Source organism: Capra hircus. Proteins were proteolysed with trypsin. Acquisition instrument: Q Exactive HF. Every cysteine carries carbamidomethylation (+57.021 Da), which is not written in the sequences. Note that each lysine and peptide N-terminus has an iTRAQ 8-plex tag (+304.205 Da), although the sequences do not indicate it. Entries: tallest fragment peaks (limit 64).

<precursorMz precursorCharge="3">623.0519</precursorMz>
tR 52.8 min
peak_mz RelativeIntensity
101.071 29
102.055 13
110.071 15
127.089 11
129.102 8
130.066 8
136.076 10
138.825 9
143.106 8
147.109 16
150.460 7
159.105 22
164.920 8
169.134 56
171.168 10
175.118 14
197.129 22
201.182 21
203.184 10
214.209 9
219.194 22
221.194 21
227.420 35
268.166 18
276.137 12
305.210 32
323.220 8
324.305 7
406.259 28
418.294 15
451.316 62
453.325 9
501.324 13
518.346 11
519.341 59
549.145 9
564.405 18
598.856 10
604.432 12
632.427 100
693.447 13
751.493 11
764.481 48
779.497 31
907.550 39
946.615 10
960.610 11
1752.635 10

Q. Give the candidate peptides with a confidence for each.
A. TLLFQPVAELK (almost certain)

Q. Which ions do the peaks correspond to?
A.
| m/z | ion |
|---|---|
| 451.316 | y(1) |
| 564.405 | y(2) |
| 693.447 | y(3) |
| 764.481 | y(4) |
| 960.610 | y(6) |
| 406.259 | b(1) |
| 519.341 | b(2) |
| 632.427 | b(3) |
| 779.497 | b(4) |
| 907.550 | b(5) |
| 501.324 | b(2)-H2O |
| 604.432 | a(3) |
| 169.134 | int PV-CO |
| 197.129 | int PV |
| 268.166 | int PVA |
| 101.071 | imm(Q) |
| 102.055 | imm(E) |
| 305.210 | intact tag |